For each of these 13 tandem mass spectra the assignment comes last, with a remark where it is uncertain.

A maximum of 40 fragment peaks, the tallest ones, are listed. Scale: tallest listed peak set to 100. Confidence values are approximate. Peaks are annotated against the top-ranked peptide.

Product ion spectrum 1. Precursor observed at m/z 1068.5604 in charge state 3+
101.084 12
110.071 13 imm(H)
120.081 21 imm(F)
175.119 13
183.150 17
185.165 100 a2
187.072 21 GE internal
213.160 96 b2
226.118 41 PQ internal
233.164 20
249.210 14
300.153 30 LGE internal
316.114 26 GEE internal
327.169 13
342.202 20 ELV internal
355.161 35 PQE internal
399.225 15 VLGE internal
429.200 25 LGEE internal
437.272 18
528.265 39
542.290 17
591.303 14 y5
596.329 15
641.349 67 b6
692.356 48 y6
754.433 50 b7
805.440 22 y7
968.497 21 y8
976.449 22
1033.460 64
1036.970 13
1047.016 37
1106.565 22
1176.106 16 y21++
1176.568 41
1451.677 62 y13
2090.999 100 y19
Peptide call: LVLGEELVIFPQETAIGSMAHYITTTNQK, probable
Modifications: none | Precursor mass error: +0.3 ppm | Intensity explained: 69% | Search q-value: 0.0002 | Source protein: Methylenetetrahydrofolate--tRNA-(uracil-5-)-methyltransferase TrmFO (trmFO, P39815)

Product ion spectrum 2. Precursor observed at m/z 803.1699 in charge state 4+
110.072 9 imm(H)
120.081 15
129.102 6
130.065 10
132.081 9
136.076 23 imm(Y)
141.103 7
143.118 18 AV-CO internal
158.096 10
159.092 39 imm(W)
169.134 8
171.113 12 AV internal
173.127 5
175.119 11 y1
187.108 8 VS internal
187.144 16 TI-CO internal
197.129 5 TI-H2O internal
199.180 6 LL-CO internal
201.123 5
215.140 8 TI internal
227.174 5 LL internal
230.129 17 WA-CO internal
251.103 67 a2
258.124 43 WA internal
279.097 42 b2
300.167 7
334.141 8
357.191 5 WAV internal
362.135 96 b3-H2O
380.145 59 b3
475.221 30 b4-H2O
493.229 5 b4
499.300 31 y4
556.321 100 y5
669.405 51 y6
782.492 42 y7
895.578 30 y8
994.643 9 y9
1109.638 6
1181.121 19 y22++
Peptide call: DYTIWAVSGDSVQNHIDKADVLLLGPQVR, probable
Modifications: none | Precursor mass error: -0.4 ppm | Intensity explained: 89% | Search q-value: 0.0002 | Source protein: Lichenan-specific phosphotransferase enzyme IIB component (licB, P46318)

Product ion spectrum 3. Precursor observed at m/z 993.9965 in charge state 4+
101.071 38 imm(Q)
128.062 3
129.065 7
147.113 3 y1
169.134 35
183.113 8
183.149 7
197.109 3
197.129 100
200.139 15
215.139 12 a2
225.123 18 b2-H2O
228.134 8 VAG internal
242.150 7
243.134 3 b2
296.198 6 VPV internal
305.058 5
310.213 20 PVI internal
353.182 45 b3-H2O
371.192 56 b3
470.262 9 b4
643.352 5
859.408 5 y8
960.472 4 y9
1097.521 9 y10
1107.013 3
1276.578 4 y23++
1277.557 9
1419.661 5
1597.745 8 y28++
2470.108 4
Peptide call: ELQVPVIPIFWVAGEDHDLDEINFVHTSEENGPVK, probable
Modifications: none | Precursor mass error: -0.3 ppm | Intensity explained: 54% | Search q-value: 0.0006 | Source protein: Putative cysteine ligase BshC (bshC, P55342)

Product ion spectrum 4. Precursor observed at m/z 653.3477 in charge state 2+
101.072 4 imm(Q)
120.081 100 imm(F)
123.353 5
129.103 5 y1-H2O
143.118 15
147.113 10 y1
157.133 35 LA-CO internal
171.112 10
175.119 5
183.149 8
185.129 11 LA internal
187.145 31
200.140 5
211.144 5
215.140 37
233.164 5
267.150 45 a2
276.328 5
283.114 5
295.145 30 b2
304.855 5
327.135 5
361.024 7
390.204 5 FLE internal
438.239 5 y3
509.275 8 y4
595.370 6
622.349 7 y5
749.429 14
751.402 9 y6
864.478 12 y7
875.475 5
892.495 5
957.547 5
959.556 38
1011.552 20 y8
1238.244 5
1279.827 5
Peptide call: FFFLELAYQK, confident
Modifications: none | Precursor mass error: +0.3 ppm | Intensity explained: 57% | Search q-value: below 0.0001 | Source protein: SPbeta prophage-derived uncharacterized N-acetyltransferase YokL (yokL, O31995)

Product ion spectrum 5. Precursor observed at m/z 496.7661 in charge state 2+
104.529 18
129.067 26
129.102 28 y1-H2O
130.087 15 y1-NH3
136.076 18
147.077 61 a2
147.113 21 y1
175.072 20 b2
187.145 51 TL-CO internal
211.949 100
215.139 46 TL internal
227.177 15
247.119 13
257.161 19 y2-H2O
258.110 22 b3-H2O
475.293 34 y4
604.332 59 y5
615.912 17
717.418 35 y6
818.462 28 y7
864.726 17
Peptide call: SSTLESLQK, confident
Modifications: none | Precursor mass error: -0.9 ppm | Intensity explained: 66% | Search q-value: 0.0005 | Source protein: DNA polymerase/3'-5' exonuclease PolX (polX, P94544)

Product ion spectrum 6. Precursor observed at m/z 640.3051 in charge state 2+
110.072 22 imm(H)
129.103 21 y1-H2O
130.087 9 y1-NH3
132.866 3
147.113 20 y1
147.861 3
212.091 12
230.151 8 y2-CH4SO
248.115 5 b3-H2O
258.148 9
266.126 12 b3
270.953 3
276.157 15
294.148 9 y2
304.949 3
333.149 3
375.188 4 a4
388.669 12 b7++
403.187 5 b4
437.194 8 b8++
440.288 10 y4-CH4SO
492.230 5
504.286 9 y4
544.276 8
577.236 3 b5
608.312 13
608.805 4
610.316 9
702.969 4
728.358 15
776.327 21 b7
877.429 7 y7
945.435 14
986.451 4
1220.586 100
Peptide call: AGHHC[+71.0371]AQPLM[+15.9949]K, probable
Source protein: Cysteine desulfurase SufS (sufS, O32164)

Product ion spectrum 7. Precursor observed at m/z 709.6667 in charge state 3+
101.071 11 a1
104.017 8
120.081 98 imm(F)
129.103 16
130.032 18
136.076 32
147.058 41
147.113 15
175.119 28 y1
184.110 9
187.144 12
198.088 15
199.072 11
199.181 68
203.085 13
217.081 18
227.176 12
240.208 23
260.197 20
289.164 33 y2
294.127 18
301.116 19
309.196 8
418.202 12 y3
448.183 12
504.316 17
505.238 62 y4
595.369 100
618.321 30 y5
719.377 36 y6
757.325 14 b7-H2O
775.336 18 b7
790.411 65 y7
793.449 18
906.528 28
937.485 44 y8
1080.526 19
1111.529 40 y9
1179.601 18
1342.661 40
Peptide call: QMSELDALQC[+71.0371]FATISENR, probable
Source protein: DNA mismatch repair protein MutS (mutS, P49849)

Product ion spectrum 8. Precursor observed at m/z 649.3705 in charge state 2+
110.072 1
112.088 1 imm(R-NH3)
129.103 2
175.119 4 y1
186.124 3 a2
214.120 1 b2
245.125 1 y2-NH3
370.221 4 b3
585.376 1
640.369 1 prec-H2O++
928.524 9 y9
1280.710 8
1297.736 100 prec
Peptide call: NVRPLSVAQASR, probable
Modifications: none | Precursor mass error: +0.2 ppm | Intensity explained: 91% | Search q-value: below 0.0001 | Source protein: tRNA uridine 5-carboxymethylaminomethyl modification enzyme MnmG (mnmG, P25812)

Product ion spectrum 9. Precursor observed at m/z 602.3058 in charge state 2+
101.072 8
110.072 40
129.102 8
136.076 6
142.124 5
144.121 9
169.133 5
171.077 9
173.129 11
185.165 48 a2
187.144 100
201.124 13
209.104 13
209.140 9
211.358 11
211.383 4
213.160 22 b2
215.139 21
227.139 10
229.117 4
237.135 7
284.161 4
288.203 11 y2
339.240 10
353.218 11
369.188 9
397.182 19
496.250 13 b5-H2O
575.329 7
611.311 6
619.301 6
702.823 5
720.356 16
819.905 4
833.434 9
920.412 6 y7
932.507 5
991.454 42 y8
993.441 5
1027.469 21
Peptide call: LVADDC[+71.0371]VEIR, probable
Source protein: HPr kinase/phosphorylase (hprK, O34483)

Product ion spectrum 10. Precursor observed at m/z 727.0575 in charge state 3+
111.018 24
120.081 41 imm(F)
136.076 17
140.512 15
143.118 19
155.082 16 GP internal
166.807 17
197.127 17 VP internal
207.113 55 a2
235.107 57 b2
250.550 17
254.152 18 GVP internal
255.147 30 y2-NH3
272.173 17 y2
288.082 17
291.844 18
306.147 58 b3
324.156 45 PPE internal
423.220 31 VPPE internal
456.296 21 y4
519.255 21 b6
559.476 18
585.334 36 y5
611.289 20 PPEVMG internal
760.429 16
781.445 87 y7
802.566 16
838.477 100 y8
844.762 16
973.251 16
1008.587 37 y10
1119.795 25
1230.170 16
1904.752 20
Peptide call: SFAVGGVPPEVMGIGPVEAIPR, probable
Modifications: none | Precursor mass error: -0.0 ppm | Intensity explained: 71% | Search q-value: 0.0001 | Source protein: 3-ketoacyl-CoA thiolase (fadA, O32177)

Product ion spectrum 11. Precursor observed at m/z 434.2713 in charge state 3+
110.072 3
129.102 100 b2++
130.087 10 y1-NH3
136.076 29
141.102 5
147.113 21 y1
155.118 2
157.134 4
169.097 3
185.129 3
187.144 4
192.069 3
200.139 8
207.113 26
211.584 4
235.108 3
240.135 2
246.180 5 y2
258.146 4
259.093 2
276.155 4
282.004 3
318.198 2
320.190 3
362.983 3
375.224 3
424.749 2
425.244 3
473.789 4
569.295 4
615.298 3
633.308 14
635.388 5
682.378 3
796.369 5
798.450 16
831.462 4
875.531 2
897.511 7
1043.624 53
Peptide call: KKILVDMINVK, probable
Modifications: none | Precursor mass error: -2.1 ppm | Intensity explained: 35% | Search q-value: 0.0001 | Source protein: 3-hexulose-6-phosphate synthase (hxlA, P42405)

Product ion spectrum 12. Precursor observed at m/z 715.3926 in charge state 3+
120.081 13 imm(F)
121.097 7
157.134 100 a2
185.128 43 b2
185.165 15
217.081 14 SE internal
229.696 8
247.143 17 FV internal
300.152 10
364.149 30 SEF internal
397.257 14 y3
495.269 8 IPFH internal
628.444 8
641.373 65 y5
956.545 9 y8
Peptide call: ALSEFVIEGIETTIPFHLK, possible

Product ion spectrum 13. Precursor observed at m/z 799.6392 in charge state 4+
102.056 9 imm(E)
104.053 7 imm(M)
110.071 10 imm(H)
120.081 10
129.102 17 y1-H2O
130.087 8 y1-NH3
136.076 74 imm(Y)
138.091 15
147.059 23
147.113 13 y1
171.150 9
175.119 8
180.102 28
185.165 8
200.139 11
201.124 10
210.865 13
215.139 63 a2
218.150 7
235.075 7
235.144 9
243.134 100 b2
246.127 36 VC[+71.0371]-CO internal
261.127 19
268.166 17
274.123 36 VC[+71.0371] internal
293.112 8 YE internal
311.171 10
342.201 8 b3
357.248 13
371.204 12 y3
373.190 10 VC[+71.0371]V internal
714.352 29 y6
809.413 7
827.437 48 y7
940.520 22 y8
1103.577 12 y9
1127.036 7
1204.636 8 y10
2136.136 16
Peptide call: IEVC[+71.0371]VVDDPMEREIYETYIINTQHSK, probable
Source protein: Uncharacterized protein YurQ (yurQ, O32158)

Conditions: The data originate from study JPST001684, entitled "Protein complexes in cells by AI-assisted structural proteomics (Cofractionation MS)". Species sampled: Bacillus subtilis subsp. subtilis str. 168. The digestion used trypsin. The measurements were made on Q Exactive.